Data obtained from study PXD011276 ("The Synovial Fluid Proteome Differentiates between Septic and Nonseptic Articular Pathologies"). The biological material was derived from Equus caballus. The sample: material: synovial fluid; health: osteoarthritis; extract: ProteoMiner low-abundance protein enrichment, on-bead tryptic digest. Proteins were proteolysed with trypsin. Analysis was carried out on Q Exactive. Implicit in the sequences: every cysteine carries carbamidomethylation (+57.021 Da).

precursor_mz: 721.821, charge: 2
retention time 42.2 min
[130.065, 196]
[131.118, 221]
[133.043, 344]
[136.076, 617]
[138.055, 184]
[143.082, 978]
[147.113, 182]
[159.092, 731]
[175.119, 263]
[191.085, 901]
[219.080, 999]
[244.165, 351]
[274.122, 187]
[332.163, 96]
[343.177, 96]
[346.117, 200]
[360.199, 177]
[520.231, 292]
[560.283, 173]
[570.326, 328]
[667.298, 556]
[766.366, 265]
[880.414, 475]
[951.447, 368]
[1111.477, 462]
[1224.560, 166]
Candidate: SMICANVFCGAGR, probability 99%
PTMs: only the fixed ones
Chemical formula: C58H95N19O18S3
Explained intensity: 59%
Backbone bonds with an ion: 9 of 12
Species: Equus caballus
Observed mass: 1441.627 Da
Peak identities: [(175.119, "y1"), (360.199, "y4"), (520.231, "y5"), (667.298, "y6"), (766.366, "y7"), (880.414, "y8"), (951.447, "y9"), (1111.477, "y10"), (1224.560, "y11"), (219.080, "b2"), (332.163, "b3"), (191.085, "a2"), (274.122, "internal-IC"), (346.117, "internal-CAN"), (133.043, "imm C(cam)")]